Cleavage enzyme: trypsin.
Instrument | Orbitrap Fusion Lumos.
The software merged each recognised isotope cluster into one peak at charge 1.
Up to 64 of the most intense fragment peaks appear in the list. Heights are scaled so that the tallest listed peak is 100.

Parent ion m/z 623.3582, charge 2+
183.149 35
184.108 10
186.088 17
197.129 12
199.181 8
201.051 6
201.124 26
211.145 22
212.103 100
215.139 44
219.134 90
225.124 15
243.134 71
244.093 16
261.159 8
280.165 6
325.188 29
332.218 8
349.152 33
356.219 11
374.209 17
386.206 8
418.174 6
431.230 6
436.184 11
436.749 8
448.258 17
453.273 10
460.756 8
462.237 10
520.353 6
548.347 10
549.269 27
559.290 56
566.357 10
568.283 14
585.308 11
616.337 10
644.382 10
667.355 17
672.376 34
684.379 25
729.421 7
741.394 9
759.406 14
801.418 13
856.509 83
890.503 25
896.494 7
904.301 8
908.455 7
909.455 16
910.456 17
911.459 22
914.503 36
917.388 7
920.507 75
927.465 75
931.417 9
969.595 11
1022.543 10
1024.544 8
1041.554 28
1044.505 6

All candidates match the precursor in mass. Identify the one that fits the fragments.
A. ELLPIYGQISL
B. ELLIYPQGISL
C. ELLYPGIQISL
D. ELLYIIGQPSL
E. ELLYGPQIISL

Candidate A. b and y ions that find a matching peak: 9 for A, 7 for B, 7 for C, 4 for D and 7 for E.

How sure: confident
Identified fragments: 219.13 = y2, 243.13 = b2, 559.29 = internal PIYGQ, 215.14 = a2, 914.50 = b8, 672.38 = internal PIYGQI, 349.15 = internal YGQ, 201.12 = y2-H2O, 890.50 = y8, 374.21 = internal PIY, 225.12 = b2-H2O, 356.22 = b3, 453.27 = b4, 566.36 = b5, 462.24 = internal IYGQ, 548.35 = b5-H2O, 332.22 = y3, 386.21 = internal GQIS, 896.49 = b8-H2O, 729.42 = b6, 431.23 = internal PIYG